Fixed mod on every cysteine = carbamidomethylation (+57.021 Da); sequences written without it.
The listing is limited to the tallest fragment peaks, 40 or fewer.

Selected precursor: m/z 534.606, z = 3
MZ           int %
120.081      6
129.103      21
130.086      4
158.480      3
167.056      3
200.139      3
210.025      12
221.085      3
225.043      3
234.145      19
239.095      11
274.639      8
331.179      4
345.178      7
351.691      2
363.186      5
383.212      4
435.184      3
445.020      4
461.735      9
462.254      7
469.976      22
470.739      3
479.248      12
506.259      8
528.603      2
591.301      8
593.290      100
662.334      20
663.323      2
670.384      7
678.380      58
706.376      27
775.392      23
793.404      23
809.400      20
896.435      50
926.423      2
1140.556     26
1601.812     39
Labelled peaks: 234.15 y2 | 363.19 y3 | 462.25 y4 | 591.30 y5 | 662.33 y6 | 809.40 y7 | 896.44 y8 | 479.25 b4 | 593.29 b5 | 706.38 b6 | 793.40 b7 | 470.74 b8²⁺ | 506.26 b9²⁺ | 1140.56 b10 | 129.10 y1-H2O | 130.09 y1-NH3 | 345.18 y3-H2O | 775.39 b7-H2O | 461.74 b8-H2O²⁺ | 678.38 a6 | 528.60 parent-H2O³⁺ | 435.18 int SFAE | 120.08 F immonium
Top hit: ANRHNISFAEVESK
Certainty: almost certain, 99%
Chemical formula: C68H108N22O23; Explained intensity: 78%; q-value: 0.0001; Source protein: D-alanine--D-alanine ligase A (ddlA, P0A6J9); Protein positions: 164-177; Precursor neutral mass: 1600.796 Da

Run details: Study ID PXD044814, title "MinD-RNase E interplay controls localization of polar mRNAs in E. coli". The origin of the sample is Escherichia coli. The sample: strain: chi1488 (minicell-producing); material: minicells (cell poles); extract: anti-GFP pull-down of MS2-GFP-bound RNA, on-bead tryptic digest. Proteins were proteolysed with trypsin. Instrument: Q Exactive Plus. Fragments with a clear isotope pattern were recalculated as singly charged ions.